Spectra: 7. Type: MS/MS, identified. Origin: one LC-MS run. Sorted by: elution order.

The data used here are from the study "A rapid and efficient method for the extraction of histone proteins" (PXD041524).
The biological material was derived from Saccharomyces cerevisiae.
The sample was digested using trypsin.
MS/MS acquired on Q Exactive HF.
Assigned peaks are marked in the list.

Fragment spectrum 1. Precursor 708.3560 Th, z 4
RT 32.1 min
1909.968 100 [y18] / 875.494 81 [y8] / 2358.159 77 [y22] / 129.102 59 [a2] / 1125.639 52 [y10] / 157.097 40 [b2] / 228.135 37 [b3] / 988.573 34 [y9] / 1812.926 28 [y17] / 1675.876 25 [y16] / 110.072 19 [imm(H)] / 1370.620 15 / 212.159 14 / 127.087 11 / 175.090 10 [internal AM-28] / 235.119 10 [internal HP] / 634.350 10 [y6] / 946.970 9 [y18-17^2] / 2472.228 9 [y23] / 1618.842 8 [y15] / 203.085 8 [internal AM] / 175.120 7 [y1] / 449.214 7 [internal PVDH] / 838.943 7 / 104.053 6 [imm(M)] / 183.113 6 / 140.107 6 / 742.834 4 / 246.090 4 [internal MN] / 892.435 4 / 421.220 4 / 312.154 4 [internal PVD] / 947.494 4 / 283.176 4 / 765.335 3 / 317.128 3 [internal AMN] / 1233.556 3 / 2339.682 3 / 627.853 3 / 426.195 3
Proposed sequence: GVAMNPVDHPHGGGNHQHIGK(+56.03)ASTISR
How sure: fairly high, 90%

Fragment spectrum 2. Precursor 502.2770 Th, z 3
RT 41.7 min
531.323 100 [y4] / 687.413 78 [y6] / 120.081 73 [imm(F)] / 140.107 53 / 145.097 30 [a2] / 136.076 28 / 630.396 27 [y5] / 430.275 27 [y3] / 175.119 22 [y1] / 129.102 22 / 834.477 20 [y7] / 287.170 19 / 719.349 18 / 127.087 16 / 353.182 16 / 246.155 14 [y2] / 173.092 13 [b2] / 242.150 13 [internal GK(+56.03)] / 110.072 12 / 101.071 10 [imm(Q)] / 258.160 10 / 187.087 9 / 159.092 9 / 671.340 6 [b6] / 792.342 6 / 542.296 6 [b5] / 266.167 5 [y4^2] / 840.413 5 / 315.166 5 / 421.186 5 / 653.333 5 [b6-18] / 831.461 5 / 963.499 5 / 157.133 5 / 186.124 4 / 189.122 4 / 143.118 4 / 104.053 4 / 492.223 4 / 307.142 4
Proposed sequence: TAQGK(+56.03)EFGVTK(+56.03)AR
How sure: fairly high, 90%

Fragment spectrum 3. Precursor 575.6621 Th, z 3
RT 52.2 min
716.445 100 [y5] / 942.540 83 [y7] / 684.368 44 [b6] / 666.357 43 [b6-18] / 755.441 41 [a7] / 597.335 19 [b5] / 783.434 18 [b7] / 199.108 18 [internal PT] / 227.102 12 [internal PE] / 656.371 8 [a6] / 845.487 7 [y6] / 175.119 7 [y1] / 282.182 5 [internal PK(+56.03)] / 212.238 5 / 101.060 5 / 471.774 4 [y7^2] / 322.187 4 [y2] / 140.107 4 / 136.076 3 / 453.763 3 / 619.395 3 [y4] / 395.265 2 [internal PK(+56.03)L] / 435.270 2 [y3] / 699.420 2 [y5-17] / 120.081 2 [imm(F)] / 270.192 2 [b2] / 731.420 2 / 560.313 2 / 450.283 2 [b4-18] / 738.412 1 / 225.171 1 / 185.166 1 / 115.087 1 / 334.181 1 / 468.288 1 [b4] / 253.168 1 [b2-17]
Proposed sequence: RLPTESVPEPK(+56.03)LFR
How sure: fairly high, 90%

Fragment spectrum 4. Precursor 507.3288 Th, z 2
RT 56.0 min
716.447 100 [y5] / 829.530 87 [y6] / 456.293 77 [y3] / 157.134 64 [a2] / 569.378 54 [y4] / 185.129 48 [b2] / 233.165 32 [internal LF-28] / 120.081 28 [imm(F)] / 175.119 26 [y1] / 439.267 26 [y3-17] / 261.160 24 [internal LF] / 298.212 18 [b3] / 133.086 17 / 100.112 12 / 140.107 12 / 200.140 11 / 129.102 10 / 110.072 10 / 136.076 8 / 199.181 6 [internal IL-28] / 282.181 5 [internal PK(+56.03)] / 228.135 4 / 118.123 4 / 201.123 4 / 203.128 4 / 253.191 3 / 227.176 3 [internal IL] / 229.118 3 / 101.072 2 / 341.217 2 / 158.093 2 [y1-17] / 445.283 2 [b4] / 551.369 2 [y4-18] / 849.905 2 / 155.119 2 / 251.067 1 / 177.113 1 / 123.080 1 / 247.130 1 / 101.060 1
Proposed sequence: AILFIPK(+56.03)R
How sure: fairly high, 90%

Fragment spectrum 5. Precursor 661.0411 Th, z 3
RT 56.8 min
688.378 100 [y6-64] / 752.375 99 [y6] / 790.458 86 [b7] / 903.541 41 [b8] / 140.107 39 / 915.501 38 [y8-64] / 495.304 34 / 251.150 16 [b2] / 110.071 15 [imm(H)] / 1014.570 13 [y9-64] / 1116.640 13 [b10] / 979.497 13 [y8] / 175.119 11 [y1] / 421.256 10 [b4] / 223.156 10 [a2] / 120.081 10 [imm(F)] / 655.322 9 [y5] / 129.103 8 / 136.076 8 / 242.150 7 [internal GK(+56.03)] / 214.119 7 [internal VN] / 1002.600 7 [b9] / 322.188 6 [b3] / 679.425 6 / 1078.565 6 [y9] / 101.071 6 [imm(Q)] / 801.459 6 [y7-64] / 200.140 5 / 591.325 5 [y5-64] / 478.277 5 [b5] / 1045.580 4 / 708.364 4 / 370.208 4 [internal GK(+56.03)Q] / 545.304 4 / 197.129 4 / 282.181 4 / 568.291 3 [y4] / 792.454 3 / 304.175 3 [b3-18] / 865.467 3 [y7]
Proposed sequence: HIAVGK(+56.03)QIVNIPSFM(+15.99)VR
How sure: fairly high, 90%

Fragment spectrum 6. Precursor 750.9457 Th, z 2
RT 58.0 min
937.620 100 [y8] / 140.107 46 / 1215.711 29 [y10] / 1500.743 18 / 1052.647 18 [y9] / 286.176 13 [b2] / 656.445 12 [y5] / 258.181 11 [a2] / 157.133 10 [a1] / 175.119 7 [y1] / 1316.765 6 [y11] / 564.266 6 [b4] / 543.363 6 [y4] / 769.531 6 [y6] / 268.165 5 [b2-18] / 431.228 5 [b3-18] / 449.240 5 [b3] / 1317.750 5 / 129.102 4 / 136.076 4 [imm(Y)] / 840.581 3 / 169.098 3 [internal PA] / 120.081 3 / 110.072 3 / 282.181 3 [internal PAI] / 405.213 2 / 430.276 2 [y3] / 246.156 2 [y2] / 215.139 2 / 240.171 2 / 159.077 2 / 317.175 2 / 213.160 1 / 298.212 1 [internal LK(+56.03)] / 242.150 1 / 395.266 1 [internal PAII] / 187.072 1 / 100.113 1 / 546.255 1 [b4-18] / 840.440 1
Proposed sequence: K(+56.03)TYDPAIILK(+56.03)AR
How sure: fairly high, 85%

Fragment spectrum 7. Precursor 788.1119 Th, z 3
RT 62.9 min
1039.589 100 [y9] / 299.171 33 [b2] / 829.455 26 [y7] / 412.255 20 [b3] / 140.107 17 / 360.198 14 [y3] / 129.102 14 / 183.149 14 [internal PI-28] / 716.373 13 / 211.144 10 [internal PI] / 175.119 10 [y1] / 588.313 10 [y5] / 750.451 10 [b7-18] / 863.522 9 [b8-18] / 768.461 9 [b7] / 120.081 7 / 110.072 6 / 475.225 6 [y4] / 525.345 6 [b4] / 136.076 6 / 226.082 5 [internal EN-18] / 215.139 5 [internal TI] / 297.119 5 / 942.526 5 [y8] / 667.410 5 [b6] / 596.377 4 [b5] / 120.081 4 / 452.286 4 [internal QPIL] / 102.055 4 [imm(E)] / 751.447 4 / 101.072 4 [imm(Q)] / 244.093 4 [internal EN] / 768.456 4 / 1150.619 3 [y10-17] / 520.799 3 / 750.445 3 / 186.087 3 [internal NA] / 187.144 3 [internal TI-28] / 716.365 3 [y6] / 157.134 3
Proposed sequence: NK(+56.03)IIAATIENAQPILQIDNAR
How sure: fairly high, 90%